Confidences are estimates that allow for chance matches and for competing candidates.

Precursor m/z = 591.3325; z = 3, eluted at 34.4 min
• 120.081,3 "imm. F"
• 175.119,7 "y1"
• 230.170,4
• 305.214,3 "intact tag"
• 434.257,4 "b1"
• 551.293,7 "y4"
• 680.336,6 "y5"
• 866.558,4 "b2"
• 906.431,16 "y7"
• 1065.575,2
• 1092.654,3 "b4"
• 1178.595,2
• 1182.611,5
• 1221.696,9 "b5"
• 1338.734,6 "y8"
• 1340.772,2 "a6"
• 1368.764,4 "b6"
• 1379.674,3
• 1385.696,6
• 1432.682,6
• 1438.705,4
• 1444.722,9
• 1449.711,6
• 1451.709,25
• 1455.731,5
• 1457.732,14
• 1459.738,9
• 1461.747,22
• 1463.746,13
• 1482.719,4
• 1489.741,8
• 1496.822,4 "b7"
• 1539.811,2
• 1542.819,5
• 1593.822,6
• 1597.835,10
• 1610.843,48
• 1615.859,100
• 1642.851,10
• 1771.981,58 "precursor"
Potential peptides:
* [TMTpro]-EK[TMTpro]PEEFQTR | secure
PTMs: a TMTpro tag on the N-terminus and a TMTpro tag on K2
Elemental formula: C66[13C]14H128N16[15N]4O24
Calculated mass: 1770.9761 Da
Explained intensity: 29%
Backbone bonds with an ion: 7 of 8
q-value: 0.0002
Protein: Catenin alpha-2 (Ctnna2, A0ABK0LFY4)
Taxon: Rattus norvegicus
Precursor neutral mass: 1770.976 Da

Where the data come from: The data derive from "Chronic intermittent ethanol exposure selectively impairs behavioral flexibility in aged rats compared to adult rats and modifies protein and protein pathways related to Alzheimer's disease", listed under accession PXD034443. The sample was taken from Rattus norvegicus. Recorded for this sample: material: hippocampus; time: young adult (8 weeks old at start); tmt mix: ethanol gavage and water gavage rats; fraction: 21. Protein cleavage by trypsin. The instrument was Q Exactive HF.